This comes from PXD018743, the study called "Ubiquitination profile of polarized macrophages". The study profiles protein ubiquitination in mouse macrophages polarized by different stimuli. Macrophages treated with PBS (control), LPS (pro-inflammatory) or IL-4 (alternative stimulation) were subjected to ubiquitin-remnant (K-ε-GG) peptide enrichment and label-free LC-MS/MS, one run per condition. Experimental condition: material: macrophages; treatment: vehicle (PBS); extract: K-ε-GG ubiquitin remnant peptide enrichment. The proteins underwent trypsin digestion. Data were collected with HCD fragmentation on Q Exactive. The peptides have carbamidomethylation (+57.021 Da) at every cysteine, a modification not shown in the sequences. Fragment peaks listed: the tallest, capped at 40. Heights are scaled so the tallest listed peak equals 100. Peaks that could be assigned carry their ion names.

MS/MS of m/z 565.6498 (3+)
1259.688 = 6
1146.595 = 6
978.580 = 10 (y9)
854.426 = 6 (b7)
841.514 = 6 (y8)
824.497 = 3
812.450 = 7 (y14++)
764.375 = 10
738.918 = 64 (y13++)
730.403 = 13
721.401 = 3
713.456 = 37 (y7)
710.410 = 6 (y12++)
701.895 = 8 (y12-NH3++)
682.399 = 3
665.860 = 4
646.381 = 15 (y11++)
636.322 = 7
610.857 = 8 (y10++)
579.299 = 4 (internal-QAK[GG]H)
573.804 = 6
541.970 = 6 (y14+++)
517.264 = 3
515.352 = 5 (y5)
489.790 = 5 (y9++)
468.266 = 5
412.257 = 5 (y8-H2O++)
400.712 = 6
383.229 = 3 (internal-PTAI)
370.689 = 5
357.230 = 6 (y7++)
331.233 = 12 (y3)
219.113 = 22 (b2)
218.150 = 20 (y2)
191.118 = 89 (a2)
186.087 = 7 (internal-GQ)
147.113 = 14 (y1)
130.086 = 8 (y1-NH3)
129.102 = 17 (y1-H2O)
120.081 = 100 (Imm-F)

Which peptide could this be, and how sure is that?
AFGQAK[GG]HQPTAIIAK [0.99]